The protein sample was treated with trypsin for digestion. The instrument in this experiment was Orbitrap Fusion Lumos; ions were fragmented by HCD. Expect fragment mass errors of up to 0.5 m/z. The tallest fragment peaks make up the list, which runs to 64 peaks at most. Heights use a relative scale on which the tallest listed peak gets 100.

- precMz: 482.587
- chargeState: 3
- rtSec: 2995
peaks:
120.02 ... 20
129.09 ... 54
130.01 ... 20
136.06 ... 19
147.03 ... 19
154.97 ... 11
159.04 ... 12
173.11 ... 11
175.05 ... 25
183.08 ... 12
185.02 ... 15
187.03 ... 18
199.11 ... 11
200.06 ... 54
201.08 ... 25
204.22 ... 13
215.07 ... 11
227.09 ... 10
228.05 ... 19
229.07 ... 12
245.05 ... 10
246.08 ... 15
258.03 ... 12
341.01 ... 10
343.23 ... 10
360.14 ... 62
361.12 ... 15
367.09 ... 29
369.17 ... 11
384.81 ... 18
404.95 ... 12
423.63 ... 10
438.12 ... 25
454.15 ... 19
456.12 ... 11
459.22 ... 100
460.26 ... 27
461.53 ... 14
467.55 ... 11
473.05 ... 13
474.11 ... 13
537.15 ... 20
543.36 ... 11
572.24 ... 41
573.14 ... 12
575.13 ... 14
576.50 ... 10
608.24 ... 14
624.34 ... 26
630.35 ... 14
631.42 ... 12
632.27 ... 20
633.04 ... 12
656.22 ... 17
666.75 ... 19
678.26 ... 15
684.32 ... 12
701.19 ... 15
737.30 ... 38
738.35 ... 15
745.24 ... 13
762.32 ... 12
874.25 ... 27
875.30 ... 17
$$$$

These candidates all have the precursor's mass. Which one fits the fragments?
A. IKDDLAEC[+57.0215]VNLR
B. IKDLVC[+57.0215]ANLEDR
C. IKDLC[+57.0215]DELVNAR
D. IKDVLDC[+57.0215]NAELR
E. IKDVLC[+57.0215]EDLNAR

Candidate C, IKDLC[+57.0215]DELVNAR.

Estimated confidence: 0.99
Annotated peaks:
- 459.22: y4
- 360.14: y3
- 572.24: y5
- 460.26: y4+i
- 874.25: b7
- 175.05: y1
- 228.05: y2-18
- 666.75: y11^2
- 875.30: b7+i
- 361.12: y3+i
- 246.08: y2
- 630.35: b5
- 745.24: b6
- 573.14: y5+i